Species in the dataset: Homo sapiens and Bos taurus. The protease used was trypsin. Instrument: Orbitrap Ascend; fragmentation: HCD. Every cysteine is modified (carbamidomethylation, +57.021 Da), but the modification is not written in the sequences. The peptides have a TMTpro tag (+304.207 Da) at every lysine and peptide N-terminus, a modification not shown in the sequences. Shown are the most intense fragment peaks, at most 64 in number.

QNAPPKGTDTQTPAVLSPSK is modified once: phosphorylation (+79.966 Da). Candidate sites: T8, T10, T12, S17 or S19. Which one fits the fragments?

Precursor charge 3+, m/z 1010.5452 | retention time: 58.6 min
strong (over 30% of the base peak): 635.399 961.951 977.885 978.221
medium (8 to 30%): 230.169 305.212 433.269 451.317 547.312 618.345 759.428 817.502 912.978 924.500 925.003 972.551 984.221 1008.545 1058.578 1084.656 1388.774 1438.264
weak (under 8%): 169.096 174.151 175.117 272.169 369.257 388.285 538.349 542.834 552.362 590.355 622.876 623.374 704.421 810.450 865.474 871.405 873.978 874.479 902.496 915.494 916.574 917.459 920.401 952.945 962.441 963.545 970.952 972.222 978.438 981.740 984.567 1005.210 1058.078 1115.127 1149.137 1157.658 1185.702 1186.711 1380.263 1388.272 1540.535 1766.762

With the modification on S17 there is a fit to y2 at 538.349 and y3 at 635.399; with it on S19 there is not. b12++ at 924.500, b14++ at 1008.545 and b15++ at 1058.078 will fit S17 but will not fit T12. What is seen for b12++ at 924.500, b14++ at 1008.545 and b15++ at 1058.078 fits S17 and does not fit T10. Answer: S17 (QNAPPKGTDTQTPAVLS[+79.9663]PSK).

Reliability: 99%
Matched peaks: {"305.21": "cleaved tag", "433.27": "b1", "451.32": "y1", "538.35": "y2", "542.83": "y8-H3PO4++", "547.31": "b2", "590.36": "a3", "618.35": "b3", "622.88": "b6++", "623.37": "b6++ M+1", "635.40": "y3", "704.42": "y4-H3PO4", "759.43": "b9++", "817.50": "y5-H3PO4", "873.98": "b11++", "874.48": "b11++ M+1", "916.57": "y6-H3PO4", "924.50": "b12++", "925.00": "b12++ M+1", "977.89": "p-H3PO4+++", "978.22": "p-H3PO4+++ M+1", "1008.55": "b14++", "1058.08": "b15++", "1058.58": "b15++ M+1", "1084.66": "y8-H3PO4", "1149.14": "b17-H3PO4++", "1157.66": "y17-H3PO4++", "1185.70": "y9-H3PO4", "1186.71": "y9-H3PO4 M+1"}